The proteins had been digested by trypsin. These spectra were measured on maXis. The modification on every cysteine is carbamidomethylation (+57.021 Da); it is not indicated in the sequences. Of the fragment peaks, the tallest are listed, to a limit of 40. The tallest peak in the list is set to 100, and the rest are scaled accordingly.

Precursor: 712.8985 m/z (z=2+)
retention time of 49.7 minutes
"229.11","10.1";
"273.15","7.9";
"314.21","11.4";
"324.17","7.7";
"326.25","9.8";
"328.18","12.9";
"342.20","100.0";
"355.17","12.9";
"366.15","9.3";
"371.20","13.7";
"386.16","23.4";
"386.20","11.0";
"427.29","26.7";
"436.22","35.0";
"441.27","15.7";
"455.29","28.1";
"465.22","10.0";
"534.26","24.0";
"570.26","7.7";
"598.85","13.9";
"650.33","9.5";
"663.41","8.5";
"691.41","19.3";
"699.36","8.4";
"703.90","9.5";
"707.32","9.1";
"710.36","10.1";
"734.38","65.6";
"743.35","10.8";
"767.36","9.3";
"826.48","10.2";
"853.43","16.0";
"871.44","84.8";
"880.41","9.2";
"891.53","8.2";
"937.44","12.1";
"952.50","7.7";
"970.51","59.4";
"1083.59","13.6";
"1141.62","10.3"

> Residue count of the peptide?
Residue count: 12.

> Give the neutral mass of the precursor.
1423.782 Da, found by subtracting 1.00728 from the m/z and multiplying the difference by 2.

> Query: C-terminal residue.
K (lysine).

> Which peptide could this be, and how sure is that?
#1 LDLIVHSLYSHK, 0.99

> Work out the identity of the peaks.
  229.11 b2
  314.21 a3
  324.17 internal VHS
  326.25 internal LIV
  342.20 b3
  371.20 y3
  427.29 a4
  436.22 y7^2
  441.27 internal DLIV
  455.29 b4
  534.26 y4
  598.85 y10^2
  663.41 a6
  691.41 b6
  703.90 prec-18^2
  734.38 y6
  853.43 y7-18
  871.44 y7
  891.53 b8
  952.50 y8-18
  970.51 y8
  1083.59 y9
  1141.62 b10

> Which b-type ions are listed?
b2, b3, b4, b6, b8 and b10.

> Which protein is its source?
Heat shock protein 90-5, chloroplastic (HSP90-5, Q9SIF2), residues 89 to 100 (not unique: other genes encoding it, 2).